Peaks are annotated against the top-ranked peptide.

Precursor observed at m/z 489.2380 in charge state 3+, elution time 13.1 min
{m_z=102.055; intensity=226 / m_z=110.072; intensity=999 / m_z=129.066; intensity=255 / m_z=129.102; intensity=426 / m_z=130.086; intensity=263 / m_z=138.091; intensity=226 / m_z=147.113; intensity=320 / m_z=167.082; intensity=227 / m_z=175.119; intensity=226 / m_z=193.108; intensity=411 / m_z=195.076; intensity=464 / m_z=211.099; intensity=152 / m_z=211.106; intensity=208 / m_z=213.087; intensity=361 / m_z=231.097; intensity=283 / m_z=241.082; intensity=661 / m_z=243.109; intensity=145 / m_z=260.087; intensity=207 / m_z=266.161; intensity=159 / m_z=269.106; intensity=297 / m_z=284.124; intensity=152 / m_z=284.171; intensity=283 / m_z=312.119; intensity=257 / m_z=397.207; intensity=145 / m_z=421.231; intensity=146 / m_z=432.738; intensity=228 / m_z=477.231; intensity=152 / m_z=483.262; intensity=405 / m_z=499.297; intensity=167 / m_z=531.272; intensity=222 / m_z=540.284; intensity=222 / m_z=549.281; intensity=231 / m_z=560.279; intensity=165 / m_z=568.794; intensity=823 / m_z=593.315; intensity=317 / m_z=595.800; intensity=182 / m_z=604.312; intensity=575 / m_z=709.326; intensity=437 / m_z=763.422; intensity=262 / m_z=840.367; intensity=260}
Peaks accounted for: [(147.113, "y1"), (284.171, "y2"), (421.231, "y3"), (593.315, "y5"), (763.422, "y7"), (432.738, "y8^2+"), (483.262, "y9^2+"), (540.284, "y10^2+"), (568.794, "y11^2+"), (604.312, "y12^2+"), (129.102, "y1-18"), (130.086, "y1-17"), (266.161, "y2-18"), (531.272, "y10-18^2+"), (560.279, "y11-17^2+"), (595.800, "y12-17^2+"), (241.082, "b2-18"), (312.119, "b3-18"), (102.055, "a1"), (231.097, "a2"), (129.066, "internal-AG"), (243.109, "internal-AGN"), (110.072, "H immonium")]
Suggested sequence: EEAGNTTGITAHHK
ID confidence: high
PTMs: none
Error: -2.4 ppm
Bonds covered: 10 of 13
Source protein: UPF0053 protein YhdT (yhdT, O07589)
Location: 431-444
Species: Bacillus subtilis
Neutral mass: 1464.692 Da

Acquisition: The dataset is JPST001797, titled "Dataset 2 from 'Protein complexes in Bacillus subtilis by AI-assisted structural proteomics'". Organism(s): Bacillus subtilis subsp. subtilis str. 168. Sample conditions: strain: 168; material: cell debris (insoluble fraction); treatment: in-cell crosslinking with DSSO; fraction: SCX 14. Protein digestion was performed with trypsin. Measured on Q Exactive HF.